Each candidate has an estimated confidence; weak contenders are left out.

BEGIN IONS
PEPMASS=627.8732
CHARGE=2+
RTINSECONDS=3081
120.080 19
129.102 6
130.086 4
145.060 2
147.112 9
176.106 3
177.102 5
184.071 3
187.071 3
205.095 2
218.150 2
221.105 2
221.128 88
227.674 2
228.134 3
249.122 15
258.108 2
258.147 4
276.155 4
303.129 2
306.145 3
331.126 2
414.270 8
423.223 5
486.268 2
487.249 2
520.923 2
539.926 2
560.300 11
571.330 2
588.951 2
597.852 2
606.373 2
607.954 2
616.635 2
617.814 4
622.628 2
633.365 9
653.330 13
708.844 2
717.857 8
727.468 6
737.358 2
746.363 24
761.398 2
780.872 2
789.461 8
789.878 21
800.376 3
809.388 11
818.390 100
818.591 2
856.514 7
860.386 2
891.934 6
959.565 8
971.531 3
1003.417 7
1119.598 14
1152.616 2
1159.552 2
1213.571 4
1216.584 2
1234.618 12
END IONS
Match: INK(carb)ESLLPVAK
Confidence in the match: 0.40
Precursor neutral mass: 1253.732 Da
Peak assignments:
147.112 → y1+
414.270 → y4+
856.514 → y8+
129.102 → y1-H2O+
727.468 → y7+
130.086 → y1-NH3+
228.134 → b2+
571.330 → y10++
218.150 → y2+

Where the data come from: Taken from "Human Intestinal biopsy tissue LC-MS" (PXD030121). This sample is of Homo sapiens origin. Digestion enzyme: trypsin. Instrument = Orbitrap Exploris 480; fragmentation = HCD.